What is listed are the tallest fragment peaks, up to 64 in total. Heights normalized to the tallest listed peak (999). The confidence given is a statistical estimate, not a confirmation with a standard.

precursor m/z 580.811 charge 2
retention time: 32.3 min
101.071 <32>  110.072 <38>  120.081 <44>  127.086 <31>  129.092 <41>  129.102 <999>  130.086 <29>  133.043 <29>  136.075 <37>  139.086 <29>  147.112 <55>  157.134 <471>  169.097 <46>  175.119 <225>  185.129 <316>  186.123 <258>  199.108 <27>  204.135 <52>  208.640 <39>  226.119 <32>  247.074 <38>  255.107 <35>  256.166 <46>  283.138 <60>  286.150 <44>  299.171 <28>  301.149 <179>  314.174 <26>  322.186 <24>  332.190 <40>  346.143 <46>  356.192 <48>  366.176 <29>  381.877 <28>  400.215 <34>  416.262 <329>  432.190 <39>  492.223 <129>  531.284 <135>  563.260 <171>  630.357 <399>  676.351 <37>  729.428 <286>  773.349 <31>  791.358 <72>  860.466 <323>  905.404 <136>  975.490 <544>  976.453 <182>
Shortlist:
1. GKDMVVDIQR [99%]
Calculated monoisotopic mass: 1159.6019 Da
Explained intensity: 47%
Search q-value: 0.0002
Organism: Homo sapiens
Order taken from the database: G1-K2, I8-Q9
What each peak is: 101.071 -> Q immonium, 169.097 -> b2-NH3+, 175.119 -> y1+, 186.123 -> b2+, 247.074 -> internal DM, 283.138 -> b3-H2O+, 286.150 -> y2-NH3+, 301.149 -> b3+, 346.143 -> internal DMV, 416.262 -> y3+, 432.190 -> b4+, 531.284 -> y4+, 630.357 -> y5+, 729.428 -> y6+, 860.466 -> y7+, 975.490 -> y8+

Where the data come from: The sample comes from Homo sapiens. Experimental condition: run type: fraction series; material: kidney cortex biopsy, pooled; fraction: gel slice 15. Digestion of the proteins employed trypsin. These spectra were measured on Q Exactive HF.